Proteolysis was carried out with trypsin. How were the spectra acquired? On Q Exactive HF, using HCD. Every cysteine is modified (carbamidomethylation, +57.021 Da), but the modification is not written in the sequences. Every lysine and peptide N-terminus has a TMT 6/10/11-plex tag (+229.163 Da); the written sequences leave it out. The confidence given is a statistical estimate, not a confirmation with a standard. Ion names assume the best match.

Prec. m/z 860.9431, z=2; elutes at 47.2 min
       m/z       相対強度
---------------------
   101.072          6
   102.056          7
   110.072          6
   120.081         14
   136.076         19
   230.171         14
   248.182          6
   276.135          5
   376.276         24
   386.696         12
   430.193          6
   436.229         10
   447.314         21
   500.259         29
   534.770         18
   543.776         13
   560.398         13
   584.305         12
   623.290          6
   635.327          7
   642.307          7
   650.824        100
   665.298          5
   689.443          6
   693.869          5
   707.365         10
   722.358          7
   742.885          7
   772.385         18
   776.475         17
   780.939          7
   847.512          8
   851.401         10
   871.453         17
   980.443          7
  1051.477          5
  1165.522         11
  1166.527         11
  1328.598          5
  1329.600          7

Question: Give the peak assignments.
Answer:
immonium Q	101.072
immonium E	102.056
immonium H	110.072
immonium F	120.081
tag ion	230.171
int(QSVD)	430.193
b(6)^2	500.259
b(7)-H2O^2	534.770
b(7)^2	543.776
b(8)-H2O^2	584.305
b(3)	635.327
b(9)-NH3^2	642.307
b(9)^2	650.824
b(10)^2	707.365
b(11)^2	742.885
b(4)	772.385
b(5)	871.453

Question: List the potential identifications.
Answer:
1. FEEHVQSVDIAAF	99%